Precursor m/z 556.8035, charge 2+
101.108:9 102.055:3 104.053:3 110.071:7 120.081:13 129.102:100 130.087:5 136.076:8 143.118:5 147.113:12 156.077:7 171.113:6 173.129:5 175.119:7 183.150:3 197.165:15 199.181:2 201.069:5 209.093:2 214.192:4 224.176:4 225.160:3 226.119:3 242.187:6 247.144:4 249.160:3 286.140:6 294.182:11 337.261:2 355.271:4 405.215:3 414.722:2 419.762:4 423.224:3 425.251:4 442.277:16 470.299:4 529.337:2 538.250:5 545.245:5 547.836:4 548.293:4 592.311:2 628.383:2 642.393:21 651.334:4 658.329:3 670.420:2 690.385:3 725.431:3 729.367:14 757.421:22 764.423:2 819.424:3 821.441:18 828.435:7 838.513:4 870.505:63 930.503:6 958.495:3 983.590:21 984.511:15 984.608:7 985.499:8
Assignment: KYGLIDEFK
Probability: 99%
Modified residues: none | Elemental formula: C53H81N11O15 | Theoretical neutral mass: 1111.5914 Da | Precursor neutral mass: 1111.592 Da | Order not fixed by the main ion series: none
Peaks accounted for:
101.108 9 a1
102.055 3 immonium E
104.053 3 n/a
110.071 7 n/a
120.081 13 immonium F
129.102 100 y1-H2O
130.087 5 y1-NH3
136.076 8 immonium Y
143.118 5 n/a
147.113 12 y1
156.077 7 n/a
171.113 6 n/a
173.129 5 n/a
175.119 7 n/a
183.150 3 n/a
197.165 15 n/a
199.181 2 n/a
201.069 5 n/a
209.093 2 n/a
214.192 4 n/a
224.176 4 n/a
225.160 3 n/a
226.119 3 n/a
242.187 6 n/a
247.144 4 n/a
249.160 3 n/a
286.140 6 n/a
294.182 11 y2
337.261 2 n/a
355.271 4 n/a
405.215 3 y3-H2O
414.722 2 n/a
419.762 4 n/a
423.224 3 y3
425.251 4 n/a
442.277 16 n/a
470.299 4 n/a
529.337 2 n/a
538.250 5 y4
545.245 5 n/a
547.836 4 n/a
548.293 4 parent-NH3++
592.311 2 n/a
628.383 2 n/a
642.393 21 n/a
651.334 4 y5
658.329 3 n/a
670.420 2 n/a
690.385 3 b6
725.431 3 n/a
729.367 14 n/a
757.421 22 n/a
764.423 2 y6
819.424 3 b7
821.441 18 y7
828.435 7 n/a
838.513 4 n/a
870.505 63 n/a
930.503 6 n/a
958.495 3 n/a
983.590 21 n/a
984.511 15 y8
984.608 7 n/a
985.499 8 n/a

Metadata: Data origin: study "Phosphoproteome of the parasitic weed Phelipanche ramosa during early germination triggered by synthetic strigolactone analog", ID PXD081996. Conditions of this sample: organism: Phelipanche ramosa; material: seeds. Enzyme: trypsin. Data were collected with HCD fragmentation on Orbitrap Exploris 240.